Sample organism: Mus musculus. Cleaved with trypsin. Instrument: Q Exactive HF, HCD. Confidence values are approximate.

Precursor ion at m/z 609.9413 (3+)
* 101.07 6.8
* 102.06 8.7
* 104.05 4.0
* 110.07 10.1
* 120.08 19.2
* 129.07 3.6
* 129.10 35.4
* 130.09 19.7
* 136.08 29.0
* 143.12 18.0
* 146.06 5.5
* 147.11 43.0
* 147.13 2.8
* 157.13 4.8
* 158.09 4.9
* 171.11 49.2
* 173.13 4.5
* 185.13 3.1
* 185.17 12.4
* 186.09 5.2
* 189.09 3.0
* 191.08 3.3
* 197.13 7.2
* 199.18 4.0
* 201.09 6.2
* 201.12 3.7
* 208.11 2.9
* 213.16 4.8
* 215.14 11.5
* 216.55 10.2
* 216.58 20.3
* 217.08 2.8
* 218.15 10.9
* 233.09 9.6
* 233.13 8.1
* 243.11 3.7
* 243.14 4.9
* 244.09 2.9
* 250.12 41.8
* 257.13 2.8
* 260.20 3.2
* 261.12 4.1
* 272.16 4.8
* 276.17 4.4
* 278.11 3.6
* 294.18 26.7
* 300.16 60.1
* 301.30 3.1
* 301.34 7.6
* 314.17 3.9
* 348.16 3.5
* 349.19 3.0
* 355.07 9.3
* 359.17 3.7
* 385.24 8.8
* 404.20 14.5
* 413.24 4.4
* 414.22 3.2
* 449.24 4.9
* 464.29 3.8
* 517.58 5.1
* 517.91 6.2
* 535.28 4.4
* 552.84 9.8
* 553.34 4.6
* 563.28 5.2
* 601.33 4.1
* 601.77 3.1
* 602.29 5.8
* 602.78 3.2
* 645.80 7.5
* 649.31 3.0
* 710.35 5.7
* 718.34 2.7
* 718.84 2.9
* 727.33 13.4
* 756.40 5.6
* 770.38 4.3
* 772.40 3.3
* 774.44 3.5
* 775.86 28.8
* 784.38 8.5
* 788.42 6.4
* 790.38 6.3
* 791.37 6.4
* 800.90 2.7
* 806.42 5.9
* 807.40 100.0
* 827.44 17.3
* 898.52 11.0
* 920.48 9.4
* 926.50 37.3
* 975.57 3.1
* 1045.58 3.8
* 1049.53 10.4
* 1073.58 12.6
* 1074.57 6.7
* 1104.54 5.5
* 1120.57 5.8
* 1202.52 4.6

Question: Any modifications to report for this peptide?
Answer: The answer is no.

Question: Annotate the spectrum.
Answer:
y1 +K: 147.11
y2 +A: 218.15
y3 +M: 349.19
y6 +GNE: 649.31
y10(2+): 602.29
y11(2+) +S: 645.80
y12(2+) +Y: 727.33
y13(2+) +P: 775.86
b2 +NY: 278.11
y1-H2O: 129.10
y1-NH3: 130.09
y2-NH3: 201.12
y12-H2O(2+): 718.34
a2: 250.12
internal-PYS: 348.16
imm. E: 102.06
imm. M: 104.05
imm. Y: 136.08
y12-H2O(2+) iso1: 718.84

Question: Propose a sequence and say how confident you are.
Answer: NYPYSPRWDGNEMAK, 99%
Likely also present: VAEIPFNSTNK (2+, m/z 610.32): b2 171.11, b3 300.16, b4 413.24, y4 449.24, y5 563.28, y6 710.35, y7 807.40, y9 1049.53, y10 1120.57